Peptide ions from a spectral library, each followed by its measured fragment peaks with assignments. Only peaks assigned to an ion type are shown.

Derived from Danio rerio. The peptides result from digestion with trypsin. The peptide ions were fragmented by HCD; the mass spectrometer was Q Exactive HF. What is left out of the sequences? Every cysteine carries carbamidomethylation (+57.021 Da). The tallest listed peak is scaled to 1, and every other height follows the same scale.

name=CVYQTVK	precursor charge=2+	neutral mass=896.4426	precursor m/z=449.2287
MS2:
129.103|0.85 y1-H2O+
130.087|0.25 y1-NH3+
133.044|0.24 a1+
136.076|0.42 imm(Y)
147.113|0.41 y1+
232.112|1.00 a2+
246.182|0.10 y2+
260.107|0.13 b2+
347.229|0.20 y3+
375.167|0.13 YQT-H2O internal
393.180|0.07 YQT internal
457.275|0.07 y4-H2O+
475.289|0.15 y4+
638.352|0.69 y5+
737.413|0.11 y6+
Confidence: confident, 99%

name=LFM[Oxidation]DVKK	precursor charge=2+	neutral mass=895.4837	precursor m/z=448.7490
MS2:
120.081|0.96 imm(F)
129.103|0.97 y1-H2O+
130.087|0.45 y1-NH3+
147.113|0.57 y1+
233.166|1.00 a2+
261.161|0.25 b2+
275.208|0.21 y2+
360.206|0.10 y6-CH4SO++
362.138|0.14 M[Oxidation]DV internal
374.277|0.20 y3+
392.207|0.51 y6++
410.138|0.13 FM[Oxidation]D internal
416.750|0.18 parent-CH4SO++
489.304|0.23 y4+
509.211|0.09 FM[Oxidation]DV internal
572.342|0.45 y5-CH4SO+
618.333|0.08 y5-H2O+
636.339|0.89 y5+
719.409|0.53 y6-CH4SO+
783.409|0.83 y6+
Confidence: confident, 99%